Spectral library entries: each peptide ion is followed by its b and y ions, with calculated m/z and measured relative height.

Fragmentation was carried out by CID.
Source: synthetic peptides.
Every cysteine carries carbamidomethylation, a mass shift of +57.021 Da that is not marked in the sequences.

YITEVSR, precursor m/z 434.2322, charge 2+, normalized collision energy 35
591.31:100 (y5)
277.15:34 (b2)
490.26:6 (y4)
361.22:4 (y3)
378.20:4 (b3)
262.15:3 (y2)
507.24:2 (b4)
704.39:2 (y6)
606.31:2 (b5)
296.16:1 (y5^2+)
693.35:1 (b6)
175.12:1 (y1)
352.70:1 (y6^2+)

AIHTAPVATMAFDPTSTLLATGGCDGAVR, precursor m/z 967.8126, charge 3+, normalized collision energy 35
791.35:100 (y8)
892.39:61 (y9)
734.33:52 (y7)
1076.52:51 (y11)
1005.52:50 (b20^2+)
913.46:39 (b18^2+)
1084.56:29 (b22^2+)
1314.63:25 (b27^2+)
1056.05:23 (b21^2+)
1113.07:22 (b23^2+)
677.30:16 (y6)
788.39:15 (y16^2+)
402.25:15 (y4)
1250.60:12 (b25^2+)
1326.65:11 (b13)
862.48:11 (b9)
1211.62:11 (b12)
517.27:9 (y5)
494.27:9 (b5)
845.91:9 (y17^2+)
1020.48:7 (y20^2+)
993.52:7 (b10)
1204.58:6 (y24^2+)
1575.78:6 (y16)
856.92:6 (b17^2+)
963.43:6 (y10)
1189.60:6 (y12)
1156.06:6 (y23^2+)
1290.63:5 (y26^2+)
1290.65:5 (y13)
1106.52:5 (y22^2+)
761.43:5 (b8)
1064.56:5 (b11)
690.39:4 (b7)
762.88:3 (b15^2+)
1240.10:3 (y25^2+)
532.78:3 (b11^2+)
712.36:3 (b14^2+)
739.87:3 (y15^2+)
345.22:2 (y3)
663.83:2 (b13^2+)
1377.68:2 (y14)
538.76:2 (y11^2+)
381.22:2 (b8^2+)
423.24:2 (b4)
595.30:2 (y12^2+)
1071.00:2 (y21^2+)
1524.75:2 (b15)
689.34:1 (y14^2+)
591.32:1 (b6)
1478.73:1 (y15)
322.19:1 (b3)
606.32:1 (b12^2+)
446.70:1 (y9^2+)
1423.70:1 (b14)
1415.70:1 (y28^2+)
396.18:1 (y8^2+)
1611.78:1 (b16)
482.22:1 (y10^2+)
296.17:1 (b6^2+)
274.19:1 (y2)
645.83:1 (y13^2+)
1939.00:1 (b19)
1908.91:1 (y19)
1690.81:1 (y17)
1837.87:1 (y18)

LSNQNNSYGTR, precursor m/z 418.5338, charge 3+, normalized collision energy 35
333.19:100 (y3)
496.25:96 (y4)
583.28:16 (y5)
315.17:15 (b3)
248.63:10 (y4^2+)
201.12:9 (b2)
758.34:9 (b7)
443.22:9 (b4)
292.15:7 (y5^2+)
175.12:6 (y1)
671.31:6 (b6)
349.17:3 (y6^2+)
570.76:3 (y10^2+)
557.27:2 (b5)
276.17:2 (y2)
470.22:2 (y8^2+)
697.33:1 (y6)
167.10:1 (y3^2+)

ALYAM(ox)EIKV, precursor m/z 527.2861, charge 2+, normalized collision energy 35
808.39:100 (b7)
468.75:60 (b8^2+)
869.44:58 (y7)
435.23:55 (y7^2+)
246.18:29 (y2)
706.38:24 (y6)
936.49:22 (b8)
185.13:11 (b2)
635.34:9 (y5)
695.31:8 (b6)
348.19:8 (b3)
566.26:7 (b5)
419.23:6 (b4)
491.77:5 (y8^2+)
359.27:4 (y3)
488.31:4 (y4)
353.69:1 (y6^2+)
318.18:1 (y5^2+)
982.53:1 (y8)

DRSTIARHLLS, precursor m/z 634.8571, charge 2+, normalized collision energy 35
582.34:100 (b10^2+)
625.38:68 (y5)
577.34:47 (y10^2+)
573.30:19 (b5)
525.79:12 (b9^2+)
460.22:5 (b4)
469.25:4 (b8^2+)
469.28:4 (y4)
997.58:3 (y9)
800.44:3 (b7)
696.42:2 (y6)
809.50:2 (y7)
499.29:2 (y9^2+)
910.55:2 (y8)
332.22:1 (y3)
272.14:1 (b2)
1050.58:1 (b9)
937.50:1 (b8)
405.25:1 (y7^2+)
359.17:1 (b3)
219.13:1 (y2)
644.34:1 (b6)
313.19:1 (y5^2+)
287.15:1 (b5^2+)
1163.66:1 (b10)

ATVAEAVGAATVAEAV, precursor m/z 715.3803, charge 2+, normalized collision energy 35
642.35:100 (b7)
788.41:99 (y9)
841.44:79 (b10)
770.40:69 (b9)
660.36:57 (y7)
589.32:54 (y6)
958.52:43 (y11)
543.28:29 (b6)
887.48:28 (y10)
731.39:27 (y8)
472.24:27 (b5)
1241.64:21 (b14)
1041.56:21 (b12)
699.37:17 (b8)
942.49:15 (b11)
389.20:14 (y4)
272.16:10 (b3)
1087.56:8 (y12)
1112.59:8 (b13)
488.27:7 (y5)
343.20:6 (b4)
1158.60:6 (y13)
1312.67:5 (b15)
318.17:4 (y3)

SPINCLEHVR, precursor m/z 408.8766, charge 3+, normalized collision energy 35
520.77:100 (y8^2+)
464.23:78 (y7^2+)
569.30:28 (y9^2+)
540.29:14 (y4)
185.09:12 (b2)
175.12:8 (y1)
653.37:7 (y5)
572.25:7 (b5)
274.19:6 (y2)
298.18:6 (b3)
476.22:4 (b8^2+)
206.13:4 (y3^2+)
525.76:3 (b9^2+)
813.40:3 (y6)
685.33:3 (b6)
327.19:2 (y5^2+)
814.38:2 (b7)
411.25:1 (y3)
270.65:1 (y4^2+)
412.22:1 (b4)
927.45:1 (y7)
407.21:1 (y6^2+)

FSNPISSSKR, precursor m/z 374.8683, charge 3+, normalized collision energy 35
444.75:100 (y8^2+)
488.26:78 (y9^2+)
387.73:40 (y7^2+)
235.11:24 (b2)
564.31:19 (y5)
175.12:3 (y1)
282.66:3 (y5^2+)
349.15:3 (b3)
477.28:3 (y4)
339.20:3 (y6^2+)
774.45:2 (y7)
303.21:2 (y2)
239.14:1 (y4^2+)
677.39:1 (y6)
390.25:1 (y3)
559.29:1 (b5)
152.11:1 (y2^2+)
474.74:1 (b9^2+)
646.32:1 (b6)
733.35:1 (b7)
820.38:1 (b8)